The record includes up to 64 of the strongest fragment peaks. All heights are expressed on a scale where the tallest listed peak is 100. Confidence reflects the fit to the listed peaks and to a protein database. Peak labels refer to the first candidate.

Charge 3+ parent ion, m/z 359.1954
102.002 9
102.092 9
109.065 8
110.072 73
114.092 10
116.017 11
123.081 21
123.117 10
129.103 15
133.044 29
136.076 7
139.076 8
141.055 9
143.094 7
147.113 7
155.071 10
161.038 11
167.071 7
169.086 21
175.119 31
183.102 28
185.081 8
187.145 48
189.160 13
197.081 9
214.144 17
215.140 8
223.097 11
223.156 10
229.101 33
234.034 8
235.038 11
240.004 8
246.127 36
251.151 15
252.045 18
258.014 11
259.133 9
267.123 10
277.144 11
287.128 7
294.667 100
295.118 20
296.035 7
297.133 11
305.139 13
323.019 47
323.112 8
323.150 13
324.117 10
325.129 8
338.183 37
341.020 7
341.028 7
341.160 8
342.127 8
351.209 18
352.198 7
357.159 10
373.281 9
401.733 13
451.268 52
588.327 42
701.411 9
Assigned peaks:
ion	m/z
imm. H	110.07
a1+	133.04
imm. Y	136.08
y1+	175.12
internal-LT-CO	187.15
internal-LT	215.14
internal-LH-CO	223.16
a2+	246.13
internal-LH	251.15
y4++	294.67
y2+	338.18
y5++	351.21
internal-TLH	352.20
b3-H2O+	357.16
y6++	401.73
y3+	451.27
y4+	588.33
y5+	701.41
Suggested sequence: C(cam)LTLHIYR
Conf.: 99%
Lower-ranked matches: none close
Modified residues: carbamidomethylation on C1
Calculated monoisotopic mass: 1074.5644 Da
Backbone bonds with an ion: 6 of 7
Protein match: E3 ubiquitin-protein ligase UBR4 (UBR4, Q5T4S7)
Residues: 3430-3437
Precursor neutral mass: 1074.564 Da
Termini: one end was not made by the enzyme
Order not shown by the fragments: C1-L2

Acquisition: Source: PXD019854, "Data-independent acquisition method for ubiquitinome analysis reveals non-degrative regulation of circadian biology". The sample was prepared from Homo sapiens. Experimental condition: strain: U2OS; material: cells; treatment: MG132 (proteasome inhibitor); dose: 10 µM; time: 4 h; medium: DMEM with 10% fetal bovine serum; extract: diGly (K-ε-GG) antibody enrichment; fraction: pool P2. Digestion was done with trypsin. For these measurements the instrument was Q Exactive and fragmentation was done by HCD.